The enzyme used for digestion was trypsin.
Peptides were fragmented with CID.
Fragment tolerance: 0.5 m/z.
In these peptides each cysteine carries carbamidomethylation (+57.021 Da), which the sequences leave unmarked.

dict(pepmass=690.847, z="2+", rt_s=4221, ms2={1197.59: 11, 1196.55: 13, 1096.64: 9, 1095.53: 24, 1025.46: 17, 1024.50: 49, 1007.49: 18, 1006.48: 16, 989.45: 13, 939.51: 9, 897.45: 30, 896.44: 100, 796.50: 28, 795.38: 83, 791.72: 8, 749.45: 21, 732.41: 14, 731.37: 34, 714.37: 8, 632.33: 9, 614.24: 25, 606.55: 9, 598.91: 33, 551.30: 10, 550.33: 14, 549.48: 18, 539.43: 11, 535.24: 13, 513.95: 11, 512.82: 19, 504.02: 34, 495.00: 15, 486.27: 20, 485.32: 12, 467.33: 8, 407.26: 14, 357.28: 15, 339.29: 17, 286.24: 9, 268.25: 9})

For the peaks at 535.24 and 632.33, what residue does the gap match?
The spacing of 97.09 matches proline (P), whose residue mass is 97.05.

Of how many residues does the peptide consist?
Residue count: 13.

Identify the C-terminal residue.
Lysine (K)

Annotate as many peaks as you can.
y(3)	407.26
y(5)	535.24
y(6)	632.33
y(7)	795.38
y(8)	896.44
y(9)	1024.50
y(9)(2+)	512.82
y(10)	1095.53
y(11)	1196.55
y(11)(2+)	598.91
b(3)	286.24
b(4)	357.28
b(5)	485.32
b(7)	749.45
y(9)-H2O	1006.48
y(9)-NH3	1007.49
y(10)-H2O(2+)	539.43
b(3)-H2O	268.25
b(4)-H2O	339.29
b(5)-H2O	467.33
b(7)-H2O	731.37
y(7)+i	796.50
y(8)+i	897.45
y(9)+i	1025.46
y(10)+i	1096.64
y(11)+i	1197.59

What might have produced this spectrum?
#1 ALTAQTYPGAMEK (very strong)

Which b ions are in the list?
b3, b4, b5 and b7.